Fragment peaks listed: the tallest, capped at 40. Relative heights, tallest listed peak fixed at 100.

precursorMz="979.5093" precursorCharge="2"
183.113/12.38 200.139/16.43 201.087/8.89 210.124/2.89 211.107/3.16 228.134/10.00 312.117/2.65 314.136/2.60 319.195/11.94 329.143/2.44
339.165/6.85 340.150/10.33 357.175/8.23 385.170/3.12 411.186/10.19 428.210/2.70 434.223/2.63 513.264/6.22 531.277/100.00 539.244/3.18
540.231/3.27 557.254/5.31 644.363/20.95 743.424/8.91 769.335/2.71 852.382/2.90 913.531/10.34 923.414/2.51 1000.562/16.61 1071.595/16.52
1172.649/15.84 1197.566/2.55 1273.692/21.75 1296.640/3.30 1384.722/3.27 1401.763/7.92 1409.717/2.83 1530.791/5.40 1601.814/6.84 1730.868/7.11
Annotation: y3 +TAK (319.195), y4 +D (434.223), y5 +P (531.277), y6 +I (644.363), y7 +V (743.424), y9 +GL (913.531), y10 +S (1000.562), y11 +A (1071.595), y12 +T (1172.649), y13 +T (1273.692), y14 +Q (1401.763), y15 +E (1530.791), y16 +A (1601.814), y17 +E (1730.868), b2 +QV (228.134), b3 +E (357.175), b4 +A (428.210), b5 +E (557.254), y5-H2O (513.264), y14-NH3 (1384.722), b2-H2O (210.124), b2-NH3 (211.107), b3-H2O (339.165), b3-NH3 (340.150), b4-NH3 (411.186), b5-H2O (539.244), b5-NH3 (540.231), b7-NH3 (769.335), b12-H2O (1197.566), b13-H2O (1296.640), b14-H2O (1409.717), a2 (200.139), EA internal (201.087), PDT internal (314.136), AEQ internal (329.143), PDTA internal (385.170)
Candidate: QVEAEQTTASGLVIPDTAK
Confidence: very strong
Alternative assignments: none
Mods: none; Molecular formula: C83H140N22O32; Intensity explained: 95%; Bond coverage: 14 of 18; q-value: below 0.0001; Measured neutral mass: 1957.004 Da

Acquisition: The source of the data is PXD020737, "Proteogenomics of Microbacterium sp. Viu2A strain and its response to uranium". Material from Microbacterium sp. was analysed. Sample details: strain: Viu2A. Proteolytic enzyme: trypsin. Measured on Q Exactive HF.